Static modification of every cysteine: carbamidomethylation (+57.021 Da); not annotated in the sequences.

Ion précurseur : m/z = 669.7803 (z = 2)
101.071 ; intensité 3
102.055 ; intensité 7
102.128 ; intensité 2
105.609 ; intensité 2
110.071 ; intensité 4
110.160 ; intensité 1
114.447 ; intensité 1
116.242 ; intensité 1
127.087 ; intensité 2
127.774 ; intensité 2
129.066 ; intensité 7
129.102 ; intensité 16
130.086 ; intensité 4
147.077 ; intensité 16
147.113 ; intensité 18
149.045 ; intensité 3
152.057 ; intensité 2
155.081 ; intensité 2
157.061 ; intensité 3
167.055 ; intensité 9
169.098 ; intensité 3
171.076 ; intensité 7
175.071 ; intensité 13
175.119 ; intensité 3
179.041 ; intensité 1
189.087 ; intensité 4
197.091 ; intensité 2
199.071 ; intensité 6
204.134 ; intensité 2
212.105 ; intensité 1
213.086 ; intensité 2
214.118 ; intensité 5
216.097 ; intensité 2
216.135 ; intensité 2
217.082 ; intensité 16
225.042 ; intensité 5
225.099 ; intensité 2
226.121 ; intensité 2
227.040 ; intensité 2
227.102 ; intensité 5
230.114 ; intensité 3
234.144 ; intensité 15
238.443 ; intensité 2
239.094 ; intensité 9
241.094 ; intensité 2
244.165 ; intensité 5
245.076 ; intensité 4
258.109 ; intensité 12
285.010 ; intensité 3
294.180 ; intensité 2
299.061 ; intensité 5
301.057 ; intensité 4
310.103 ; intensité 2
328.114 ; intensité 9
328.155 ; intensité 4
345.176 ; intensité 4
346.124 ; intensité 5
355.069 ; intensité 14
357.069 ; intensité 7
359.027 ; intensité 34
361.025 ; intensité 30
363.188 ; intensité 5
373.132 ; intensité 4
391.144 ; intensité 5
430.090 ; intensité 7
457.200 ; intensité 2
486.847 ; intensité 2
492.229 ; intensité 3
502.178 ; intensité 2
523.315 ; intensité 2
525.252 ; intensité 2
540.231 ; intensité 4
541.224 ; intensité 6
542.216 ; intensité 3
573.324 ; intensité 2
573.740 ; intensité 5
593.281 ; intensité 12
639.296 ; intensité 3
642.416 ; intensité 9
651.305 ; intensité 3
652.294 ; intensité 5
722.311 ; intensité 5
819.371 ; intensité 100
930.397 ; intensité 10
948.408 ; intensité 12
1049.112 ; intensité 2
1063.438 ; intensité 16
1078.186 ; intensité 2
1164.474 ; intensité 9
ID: SSTDEPETEESK, 99%
Mods: none
Formula: C52H83N13O28
Calculated mass: 1337.5470 Da
Intensity explained: 58%
Protein: Chromobox homolog 3a (HP1 gamma homolog, Drosophila) (cbx3a, F1QNF2)
Taxon: Danio rerio
Residues whose order the peaks leave open: none
Assigned peaks: imm. E 102.055, y1-H2O 129.102, y1-NH3 130.086, a2 147.077, y1 147.113, b2-H2O 157.061, int ST-H2O 171.076, b2 175.071, int ST 189.087, int TD-H2O 199.071, y2-H2O 216.135, int TD 217.082, int EP 227.102, y2 234.144, int DE 245.076, b3-H2O 258.109, int TDE-H2O 328.114, y3-H2O 345.176, int TDE 346.124, y3 363.188, b4-H2O 373.132, b4 391.144, y4 492.229, b5-H2O 502.178, y10-H2O++ 573.740, y5 593.281, y6 722.311, y7 819.371, y8-H2O 930.397, y8 948.408, y9 1063.438, y10 1164.474

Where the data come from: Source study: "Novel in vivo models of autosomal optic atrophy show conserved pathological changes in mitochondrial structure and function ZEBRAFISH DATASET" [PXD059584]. organism=Danio rerio. Recorded for this sample: material: larval heads. Digestion was done with trypsin. What were the spectra measured on? Q Exactive. Fragment peaks have been charge-reduced to 1+ wherever their charge could be determined.